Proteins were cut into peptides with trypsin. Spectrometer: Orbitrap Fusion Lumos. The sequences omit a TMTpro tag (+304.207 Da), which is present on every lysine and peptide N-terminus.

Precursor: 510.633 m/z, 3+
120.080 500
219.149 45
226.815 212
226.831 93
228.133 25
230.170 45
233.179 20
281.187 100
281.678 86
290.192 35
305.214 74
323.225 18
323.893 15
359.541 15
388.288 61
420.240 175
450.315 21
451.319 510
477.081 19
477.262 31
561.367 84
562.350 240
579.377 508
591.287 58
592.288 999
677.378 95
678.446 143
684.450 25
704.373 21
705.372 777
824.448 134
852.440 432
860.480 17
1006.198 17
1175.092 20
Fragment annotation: 592.288 [b3], 705.372 [b4], 451.319 [y1], 579.377 [y2], 120.080 [immonium F], 852.440 [b5], 562.350 [y2-NH3], 420.240 [b1], 678.446 [y3], 824.448 [a5], 677.378 [a4], 281.678 [y2-NH3²⁺], 561.367 [y2-H2O], 305.214 [tag ion], 290.192 [y2²⁺], 477.262 [b2], 228.133 [int VQ]
Matches:
1) N[Deamidated]GDIFVQK, 99%
Mods: deamidation on N1
Formula: C57[13C]14H114N12[15N]4O20
Theoretical neutral mass: 1528.8746 Da
Explained intensity: 85%
Bond coverage: 7 of 7
Taxon: Bdellovibrio bacteriovorus
Measured neutral mass: 1528.877 Da
Order not shown by the fragments: none